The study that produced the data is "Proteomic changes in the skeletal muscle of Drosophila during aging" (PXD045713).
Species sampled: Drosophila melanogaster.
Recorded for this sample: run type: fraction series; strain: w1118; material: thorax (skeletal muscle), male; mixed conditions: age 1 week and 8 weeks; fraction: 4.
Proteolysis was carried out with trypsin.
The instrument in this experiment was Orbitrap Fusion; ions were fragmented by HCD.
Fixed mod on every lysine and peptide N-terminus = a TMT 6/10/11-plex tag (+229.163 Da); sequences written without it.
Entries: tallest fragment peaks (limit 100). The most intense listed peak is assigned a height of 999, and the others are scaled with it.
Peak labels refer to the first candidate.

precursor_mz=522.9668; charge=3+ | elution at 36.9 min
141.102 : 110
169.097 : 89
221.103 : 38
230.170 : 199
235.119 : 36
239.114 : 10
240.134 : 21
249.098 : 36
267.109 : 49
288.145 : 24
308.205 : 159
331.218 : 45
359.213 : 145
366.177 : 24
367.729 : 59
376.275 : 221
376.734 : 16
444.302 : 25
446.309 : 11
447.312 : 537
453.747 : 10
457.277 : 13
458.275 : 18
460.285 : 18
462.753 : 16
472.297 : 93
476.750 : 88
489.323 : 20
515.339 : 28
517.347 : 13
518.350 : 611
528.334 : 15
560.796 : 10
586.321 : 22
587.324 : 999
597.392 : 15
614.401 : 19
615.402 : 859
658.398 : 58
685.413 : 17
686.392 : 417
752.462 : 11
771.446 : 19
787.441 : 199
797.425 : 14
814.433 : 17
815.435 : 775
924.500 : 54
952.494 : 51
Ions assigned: 587.324 b3, 615.402 y4, 815.435 b5, 518.350 y3, 447.312 y2, 686.392 b4, 376.275 y1, 787.441 a5, 230.170 whole tag, 308.205 y4++, 359.213 b1, 141.102 internal PA-CO, 472.297 b2, 169.097 internal PA, 476.750 b6++, 658.398 a4, 924.500 a6, 952.494 b6, 267.109 internal EH, 331.218 a1, 235.119 internal HP, 249.098 internal EH-H2O, 444.302 a2, 366.177 internal VEH, 240.134 internal PAA, 376.734 y5++, 597.392 y4-H2O, 797.425 b5-H2O, 752.462 y5, 239.114 internal EH-CO, 560.796 b8++
First choice: ELDVEHPAAK 99%
PTMs: only the fixed ones; Elemental formula: C64[13C]8H117N15[15N]2O21; Mass error: -2.1 ppm; Share of listed intensity explained: 94%; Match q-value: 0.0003; From protein: T-complex protein 1 subunit theta (CCT8, Q7K3J0); Residues: 75-84; Organism: Drosophila melanogaster; Observed mass: 1565.879 Da; Order not fixed by the main ion series: none